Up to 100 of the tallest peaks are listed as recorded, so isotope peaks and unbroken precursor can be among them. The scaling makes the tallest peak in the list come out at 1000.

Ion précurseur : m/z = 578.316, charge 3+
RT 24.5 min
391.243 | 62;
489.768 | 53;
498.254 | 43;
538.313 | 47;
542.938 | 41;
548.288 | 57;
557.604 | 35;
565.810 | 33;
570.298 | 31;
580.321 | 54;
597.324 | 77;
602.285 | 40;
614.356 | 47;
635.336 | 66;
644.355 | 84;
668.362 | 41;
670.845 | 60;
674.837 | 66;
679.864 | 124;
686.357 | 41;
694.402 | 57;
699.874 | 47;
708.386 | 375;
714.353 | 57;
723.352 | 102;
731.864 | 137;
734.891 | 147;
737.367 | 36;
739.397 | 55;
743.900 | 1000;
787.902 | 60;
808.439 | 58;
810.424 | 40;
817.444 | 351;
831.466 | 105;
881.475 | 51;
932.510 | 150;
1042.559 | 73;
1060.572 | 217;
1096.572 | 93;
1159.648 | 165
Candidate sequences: {"VFAGAQVQTHRFPFK": "firm"}
Elemental formula: C82H121N23O19; Monoisotopic mass: 1731.9209 Da; Cleavages seen: 12 of 14; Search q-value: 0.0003; Order taken from the database: P13-K15
Fragment ions: y3 (391.243), y4 (538.313), y5 (694.402), y6 (831.466), y7 (932.510), y8 (1060.572), y9 (1159.648), y9++ (580.321), y10++ (644.355), y11++ (679.864), y12++ (708.386), y13++ (743.900), y14++ (817.444), y8-H2O (1042.559), y10-H2O++ (635.336), y12-NH3++ (699.874), y13-H2O++ (734.891), y14-H2O++ (808.439)

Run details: This one is from Arabidopsis thaliana. Sample conditions: material: rosette leaf, StrepTactin affinity eluate. Protease used: trypsin. The measurements were made on Q Exactive.